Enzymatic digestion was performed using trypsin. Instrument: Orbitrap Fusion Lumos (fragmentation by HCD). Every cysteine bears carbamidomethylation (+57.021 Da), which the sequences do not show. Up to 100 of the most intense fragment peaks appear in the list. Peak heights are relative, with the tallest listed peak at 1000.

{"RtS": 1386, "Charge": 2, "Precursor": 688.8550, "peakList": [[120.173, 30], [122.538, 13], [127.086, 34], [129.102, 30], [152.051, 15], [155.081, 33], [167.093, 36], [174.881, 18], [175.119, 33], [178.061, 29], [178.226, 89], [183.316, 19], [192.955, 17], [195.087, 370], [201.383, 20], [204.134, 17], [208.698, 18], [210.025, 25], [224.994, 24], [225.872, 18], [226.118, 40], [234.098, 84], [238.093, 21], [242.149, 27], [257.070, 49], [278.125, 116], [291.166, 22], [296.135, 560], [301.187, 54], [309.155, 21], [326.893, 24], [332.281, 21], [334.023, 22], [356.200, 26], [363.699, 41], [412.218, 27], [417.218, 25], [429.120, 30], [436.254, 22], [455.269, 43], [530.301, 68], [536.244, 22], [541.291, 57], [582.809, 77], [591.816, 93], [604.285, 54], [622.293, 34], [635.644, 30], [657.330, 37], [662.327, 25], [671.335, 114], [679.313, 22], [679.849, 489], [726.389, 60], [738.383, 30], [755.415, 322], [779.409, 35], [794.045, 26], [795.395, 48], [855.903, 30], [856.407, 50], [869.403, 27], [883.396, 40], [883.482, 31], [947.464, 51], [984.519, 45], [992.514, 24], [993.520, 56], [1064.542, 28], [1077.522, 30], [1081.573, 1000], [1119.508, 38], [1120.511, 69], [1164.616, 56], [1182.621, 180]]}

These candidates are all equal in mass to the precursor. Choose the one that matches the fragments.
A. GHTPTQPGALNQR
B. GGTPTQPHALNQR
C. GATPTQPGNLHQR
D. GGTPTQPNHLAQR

A; GHTPTQPGALNQR.

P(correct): 0.99
Fragment annotation: 127.086 int PG-CO | 155.081 int PG | 167.093 a2 | 175.119 y1 | 195.087 b2 | 226.118 int QP | 242.149 int GAL | 278.125 b3-H2O | 296.135 b3 | 417.218 y3 | 530.301 y4 | 541.291 y10++ | 582.809 y11-H2O++ | 591.816 y11++ | 604.285 b6-H2O | 622.293 b6 | 679.849 prec-H2O++ | 738.383 y7-NH3 | 755.415 y7 | 883.482 y8 | 984.519 y9 | 1064.542 y10-NH3 | 1081.573 y10 | 1164.616 y11-H2O | 1182.621 y11